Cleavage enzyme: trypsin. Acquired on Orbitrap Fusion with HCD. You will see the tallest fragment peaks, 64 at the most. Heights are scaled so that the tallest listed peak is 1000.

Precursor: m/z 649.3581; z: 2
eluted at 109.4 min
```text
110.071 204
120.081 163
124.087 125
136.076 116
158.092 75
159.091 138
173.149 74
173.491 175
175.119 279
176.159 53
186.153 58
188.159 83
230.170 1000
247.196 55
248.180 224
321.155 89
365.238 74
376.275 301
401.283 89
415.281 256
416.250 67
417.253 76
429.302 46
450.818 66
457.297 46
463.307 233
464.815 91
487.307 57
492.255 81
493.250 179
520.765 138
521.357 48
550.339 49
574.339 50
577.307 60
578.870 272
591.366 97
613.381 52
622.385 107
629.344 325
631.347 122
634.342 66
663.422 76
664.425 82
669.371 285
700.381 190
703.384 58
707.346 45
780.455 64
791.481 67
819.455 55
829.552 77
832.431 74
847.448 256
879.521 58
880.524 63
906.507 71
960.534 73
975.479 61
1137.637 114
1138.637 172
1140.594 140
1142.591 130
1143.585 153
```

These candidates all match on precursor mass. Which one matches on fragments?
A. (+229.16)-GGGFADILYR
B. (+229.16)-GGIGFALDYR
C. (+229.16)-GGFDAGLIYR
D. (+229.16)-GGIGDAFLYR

Answer: D

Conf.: confident
Assignments: 120.081 immonium F | 136.076 immonium Y | 158.092 y1-NH3 | 175.119 y1 | 230.170 intact tag | 321.155 y2-NH3 | 429.302 a3 | 457.297 b3 | 629.344 b5 | 669.371 y5 | 700.381 b6 | 819.455 a7 | 847.448 b7 | 960.534 b8